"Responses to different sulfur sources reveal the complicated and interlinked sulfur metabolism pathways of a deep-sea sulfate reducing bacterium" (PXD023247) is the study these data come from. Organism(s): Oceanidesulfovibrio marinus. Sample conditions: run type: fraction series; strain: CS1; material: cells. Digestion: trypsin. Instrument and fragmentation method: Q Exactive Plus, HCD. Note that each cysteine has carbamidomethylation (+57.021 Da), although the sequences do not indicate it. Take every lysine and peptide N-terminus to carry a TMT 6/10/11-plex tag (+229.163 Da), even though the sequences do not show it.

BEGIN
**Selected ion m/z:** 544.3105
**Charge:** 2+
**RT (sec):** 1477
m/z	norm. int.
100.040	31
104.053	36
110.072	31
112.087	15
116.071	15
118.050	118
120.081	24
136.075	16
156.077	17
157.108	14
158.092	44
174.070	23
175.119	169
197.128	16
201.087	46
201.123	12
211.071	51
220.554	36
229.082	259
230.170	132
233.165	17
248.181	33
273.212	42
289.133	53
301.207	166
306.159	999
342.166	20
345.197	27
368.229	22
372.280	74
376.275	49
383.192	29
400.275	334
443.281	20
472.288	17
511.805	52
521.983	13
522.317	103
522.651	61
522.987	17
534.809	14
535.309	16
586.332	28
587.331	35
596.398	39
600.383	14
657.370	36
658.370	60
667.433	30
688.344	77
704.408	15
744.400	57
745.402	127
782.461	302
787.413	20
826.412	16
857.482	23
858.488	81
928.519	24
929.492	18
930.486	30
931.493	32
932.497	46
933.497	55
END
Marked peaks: 104.053: immonium M, 112.087: immonium R-NH3, 157.108: y1-H2O, 158.092: y1-NH3, 175.119: y1, 197.128: int. VP, 230.170: tag ion, 273.212: a1, 289.133: y2-NH3, 301.207: b1, 306.159: y2, 372.280: a2, 383.192: int. PVAD, 400.275: b2, 535.309: parent-H2O(2+), 596.398: b4, 667.433: b5, 688.344: y6, 782.461: b6, 787.413: y7
Suggested sequence: AVPVADMR (99%)
Modifications: only the fixed ones
Elemental formula: C44[13C]4H83N12[15N]O13S
Calculated monoisotopic mass: 1086.6059 Da
Bond coverage: 6 of 7
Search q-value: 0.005
Protein match: Chemotaxis protein CheW (DQK91_14080, A0A6P1ZFH2)
Residues: 55-62
Peptide ends: one end was not made by the enzyme